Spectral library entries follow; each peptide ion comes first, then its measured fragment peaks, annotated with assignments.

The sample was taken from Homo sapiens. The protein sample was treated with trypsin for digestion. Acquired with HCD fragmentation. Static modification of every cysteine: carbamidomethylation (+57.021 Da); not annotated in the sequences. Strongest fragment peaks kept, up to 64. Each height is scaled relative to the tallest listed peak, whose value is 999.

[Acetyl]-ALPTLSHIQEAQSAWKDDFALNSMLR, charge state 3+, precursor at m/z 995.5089
129.103 200
136.076 121
159.092 221 imm(W)
171.113 61 int. PT-CO
175.119 118 y1
181.098 148 int. PT-H2O
199.108 164 int. PT
227.140 66 b2
294.182 60
310.177 53
338.182 56 int. LSH
399.225 66 int. PTLS
407.230 132 b4-H2O
425.240 68 b4
489.261 57
536.282 131 int. PTLSH
620.319 157 y5
649.367 66 int. PTLSHI
655.333 173 y11++
733.404 66 y6
748.878 57
762.422 66 b7
787.719 60
804.438 169 y7
854.431 66
891.437 137 y15++
904.429 59
914.121 132
914.453 286
919.949 57
920.130 999 y24+++
927.465 105
951.514 237 y8
952.160 54
952.830 53
957.824 130 y25+++
958.169 289
958.487 218
978.478 53
989.506 50 precursor-H2O+++
989.824 205 precursor-NH3+++
991.494 55 y17++
1003.563 65 b9
1018.499 105
1047.000 172 y18-NH3++
1055.503 174 y18++
1066.537 178 y9
1112.055 214 y19++
1132.602 64 b10
1180.591 199 y20++
1181.086 358 y20++ 13C
1181.571 756 y10
1182.559 338
1215.575 61 y21-NH3++
1216.099 110
1224.095 363 y21++
1281.144 134
1309.650 237 y11
1331.161 100 y23++
1331.681 247 b12
1379.689 440 y24++
1471.762 63 b14-H2O
1489.776 52 b14
1495.734 101 y12
Reliability: very high

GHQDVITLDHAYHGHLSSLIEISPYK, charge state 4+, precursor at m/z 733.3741
110.071 239 imm(H)
129.102 114 y1-H2O
147.112 113 y1
167.092 263 a2
178.061 257
195.087 999 b2
233.127 74
310.176 84 y2
323.145 152 b3
343.160 107 int. QDV
407.228 497 y3
438.174 92 b4
494.260 340 y4
537.242 181 b5
540.587 109
551.933 412
558.777 82 b10++
561.265 286 b15+++
589.629 118
598.960 165 b16+++
607.345 216 y5
621.967 99
627.973 119 b17+++
644.975 133
645.307 185
650.319 122 b6
650.977 279
651.315 412
651.993 73
656.981 172 b18+++
685.346 96
688.669 141
695.008 94
724.615 154
724.866 175
725.114 167
729.121 245 precursor-NH3++++
729.370 215 precursor-NH3++++ 13C
730.353 95
736.385 381 y6
744.350 114 b13++
751.374 79 b7
775.384 127 b21+++
827.397 74
836.417 80
841.396 140 b15++
849.469 371 y7
870.101 79
870.447 147
872.473 117
906.798 92
907.129 234
912.799 153 y24+++
944.457 74
962.565 105 y8
976.501 128 y17++
979.480 140 b9
1023.493 78
1034.007 96 y18++
1049.583 255 y9
1136.618 462 y10
1141.079 111 y20++
1162.565 79 b21++
1249.698 145 y11
Reliability: very high